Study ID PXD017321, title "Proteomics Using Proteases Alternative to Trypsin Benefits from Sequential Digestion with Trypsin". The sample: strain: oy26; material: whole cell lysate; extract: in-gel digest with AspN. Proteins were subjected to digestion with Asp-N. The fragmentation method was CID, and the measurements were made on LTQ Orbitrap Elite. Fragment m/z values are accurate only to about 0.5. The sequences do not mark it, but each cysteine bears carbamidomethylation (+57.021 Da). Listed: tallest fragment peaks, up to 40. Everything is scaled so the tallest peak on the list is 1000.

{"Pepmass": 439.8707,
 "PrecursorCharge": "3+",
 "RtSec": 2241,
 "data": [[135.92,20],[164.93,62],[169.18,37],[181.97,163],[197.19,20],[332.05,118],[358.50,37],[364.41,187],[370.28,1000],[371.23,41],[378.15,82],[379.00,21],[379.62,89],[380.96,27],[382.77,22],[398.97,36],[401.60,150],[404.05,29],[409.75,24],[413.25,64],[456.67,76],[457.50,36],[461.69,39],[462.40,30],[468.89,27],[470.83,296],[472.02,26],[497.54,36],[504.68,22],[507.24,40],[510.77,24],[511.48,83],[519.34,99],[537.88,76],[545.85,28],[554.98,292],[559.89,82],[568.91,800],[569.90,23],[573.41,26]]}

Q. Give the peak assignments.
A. 181.97 = y1; 378.15 = y3; 537.88 = y9^2; 573.41 = y10^2; 470.83 = b9^2; 519.34 = b10^2; 568.91 = b11^2; 379.62 = b11^3; 559.89 = b11-H2O^2; 135.92 = immonium Y; 379.00 = y3 M+1

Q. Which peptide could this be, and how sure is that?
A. DGAHGVHEHPVY
Confidence in the match: 0.99